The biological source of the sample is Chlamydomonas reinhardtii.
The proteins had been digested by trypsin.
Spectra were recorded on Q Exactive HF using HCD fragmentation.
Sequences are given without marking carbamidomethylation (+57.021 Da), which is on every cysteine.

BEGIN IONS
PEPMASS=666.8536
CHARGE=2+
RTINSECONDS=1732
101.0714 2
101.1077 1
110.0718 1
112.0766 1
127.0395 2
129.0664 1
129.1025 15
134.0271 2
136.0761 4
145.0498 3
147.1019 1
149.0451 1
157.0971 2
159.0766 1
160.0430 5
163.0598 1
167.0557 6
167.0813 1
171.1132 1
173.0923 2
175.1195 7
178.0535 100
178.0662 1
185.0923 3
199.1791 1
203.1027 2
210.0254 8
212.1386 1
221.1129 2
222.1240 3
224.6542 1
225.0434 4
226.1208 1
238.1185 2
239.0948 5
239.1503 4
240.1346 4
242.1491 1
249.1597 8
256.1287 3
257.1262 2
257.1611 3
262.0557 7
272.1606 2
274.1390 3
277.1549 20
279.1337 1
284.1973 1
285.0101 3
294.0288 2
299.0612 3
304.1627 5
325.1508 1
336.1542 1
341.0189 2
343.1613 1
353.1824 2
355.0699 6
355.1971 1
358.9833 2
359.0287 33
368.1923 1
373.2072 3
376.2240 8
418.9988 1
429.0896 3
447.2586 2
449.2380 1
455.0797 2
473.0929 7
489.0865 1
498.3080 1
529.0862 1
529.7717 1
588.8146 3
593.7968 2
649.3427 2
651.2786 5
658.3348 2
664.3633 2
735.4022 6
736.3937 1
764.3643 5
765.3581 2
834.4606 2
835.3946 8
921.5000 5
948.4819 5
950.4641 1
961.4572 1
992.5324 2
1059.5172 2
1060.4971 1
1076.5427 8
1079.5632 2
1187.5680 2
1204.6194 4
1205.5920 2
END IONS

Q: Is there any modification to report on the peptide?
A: No.

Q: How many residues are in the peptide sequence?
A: The peptide is 11 residues long.

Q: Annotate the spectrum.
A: {"175.1195": "y1 +R", "304.1627": "y2 +E", "651.2786": "y5 +SME", "764.3643": "y6 +L", "835.3946": "y7 +A", "948.4819": "y8 +L", "1076.5427": "y9 +Q", "257.1611": "b2 +KQ", "498.3080": "b4 +QL", "1059.5172": "y9-17", "529.7717": "y9-18(2+)", "1187.5680": "y10-17", "593.7968": "y10-18(2+)", "239.1503": "b2-18", "240.1346": "b2-17", "368.1923": "b3-17", "376.2240": "b7-18(2+)", "101.1077": "a1", "658.3348": "parent-17(2+)", "101.0714": "imm Q"}

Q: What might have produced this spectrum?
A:
* KQQLALSMEER: secure, 99%
Apparently also in the isolation window: ASPSASVASSTLTR (2+, m/z 667.85): b2 159.0766, b3 256.1287, b4 343.1613, y6 664.3633, y7 735.4022, y9 921.5000